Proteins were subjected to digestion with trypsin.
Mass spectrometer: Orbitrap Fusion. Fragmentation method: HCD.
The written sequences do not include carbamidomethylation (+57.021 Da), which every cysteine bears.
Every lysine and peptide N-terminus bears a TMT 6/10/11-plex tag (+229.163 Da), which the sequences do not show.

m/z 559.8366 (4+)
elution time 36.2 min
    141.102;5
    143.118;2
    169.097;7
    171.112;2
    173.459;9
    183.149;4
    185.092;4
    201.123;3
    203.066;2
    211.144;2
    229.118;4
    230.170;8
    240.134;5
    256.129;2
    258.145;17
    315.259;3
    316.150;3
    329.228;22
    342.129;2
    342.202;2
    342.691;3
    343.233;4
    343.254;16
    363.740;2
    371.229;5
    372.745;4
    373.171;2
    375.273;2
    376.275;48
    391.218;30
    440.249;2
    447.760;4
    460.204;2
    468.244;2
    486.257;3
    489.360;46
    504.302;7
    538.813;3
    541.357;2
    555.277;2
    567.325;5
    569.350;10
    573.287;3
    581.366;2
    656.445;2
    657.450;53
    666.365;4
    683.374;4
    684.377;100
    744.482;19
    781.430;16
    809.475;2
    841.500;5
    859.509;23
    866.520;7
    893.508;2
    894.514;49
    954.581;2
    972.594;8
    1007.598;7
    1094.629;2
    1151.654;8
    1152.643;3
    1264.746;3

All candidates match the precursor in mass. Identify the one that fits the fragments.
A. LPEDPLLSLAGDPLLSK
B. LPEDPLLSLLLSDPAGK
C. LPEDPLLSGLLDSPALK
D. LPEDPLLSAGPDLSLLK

C
The b and y ion matches total 8 for A, 8 for B, 17 for C and 9 for D.

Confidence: 99%
Annotated peaks: y1 at 376.275, y2 at 489.360, y4 at 657.450, y4^2 at 329.228, y5 at 744.482, y5^2 at 372.745, y6 at 859.509, y7 at 972.594, b1 at 343.254, b3 at 569.350, b4 at 684.377, b5 at 781.430, b6 at 894.514, b7 at 1007.598, b8 at 1094.629, b9 at 1151.654, b10 at 1264.746, y5-H2O^2 at 363.740, y6-H2O at 841.500, y7-H2O at 954.581, b4-H2O at 666.365, a1 at 315.259, a3 at 541.357, a6 at 866.520, int PA-CO at 141.102, int GL-CO at 143.118, int PA at 169.097, int GL at 171.112, int PL-CO at 183.149, int SP at 185.092, int LS at 201.123, int DS at 203.066, int PL at 211.144, int LD at 229.118, int LSG-H2O at 240.134, int SPA at 256.129, int LSG at 258.145, int LDS at 316.150, int PED at 342.129, int LLD at 342.202, int LLSG at 371.229, int PLLSGL at 581.366, intact tag at 230.170